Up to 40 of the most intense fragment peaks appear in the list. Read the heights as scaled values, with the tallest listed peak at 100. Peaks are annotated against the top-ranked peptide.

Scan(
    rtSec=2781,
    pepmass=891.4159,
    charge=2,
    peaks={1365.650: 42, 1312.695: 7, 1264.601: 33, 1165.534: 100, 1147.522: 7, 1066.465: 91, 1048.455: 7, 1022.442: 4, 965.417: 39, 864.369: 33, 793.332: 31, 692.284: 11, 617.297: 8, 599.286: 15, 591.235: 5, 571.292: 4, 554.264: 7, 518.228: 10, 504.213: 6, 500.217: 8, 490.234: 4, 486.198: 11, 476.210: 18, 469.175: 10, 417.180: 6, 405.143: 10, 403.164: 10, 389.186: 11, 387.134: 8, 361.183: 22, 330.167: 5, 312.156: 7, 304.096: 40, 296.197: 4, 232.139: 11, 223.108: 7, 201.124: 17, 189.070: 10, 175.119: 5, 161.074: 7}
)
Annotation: {"y1": 175.12, "y2": 232.14, "y3": 361.18, "y4": 476.21, "y5": 591.24, "y6": 692.28, "y7": 793.33, "y8": 864.37, "y9": 965.42, "y10": 1066.47, "y11": 1165.53, "y12": 1264.60, "y13": 1365.65, "b2": 189.07, "b3": 304.10, "b4": 417.18, "b5": 518.23, "b6": 617.30, "y10-H2O": 1048.46, "y11-H2O": 1147.52, "b5-H2O": 500.22, "b6-H2O": 599.29, "a2": 161.07, "a4": 389.19, "a5": 490.23, "internal TV": 201.12, "internal DIT-H2O": 312.16, "internal DIT": 330.17}
First choice: GMDITVVTTATTDDEGR
Est. probability: 99%
Formula: C71H120N20O31S; Matched intensity: 87%; Cleavages seen: 15 of 16; Species: Frankia alni; Observed mass: 1780.817 Da; Order taken from the database: G1-M2

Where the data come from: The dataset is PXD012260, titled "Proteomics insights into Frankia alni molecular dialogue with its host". The sample material stems from Frankia alni ACN14a. Sample conditions: strain: ACN14a. Enzyme: trypsin. Recorded on Q Exactive.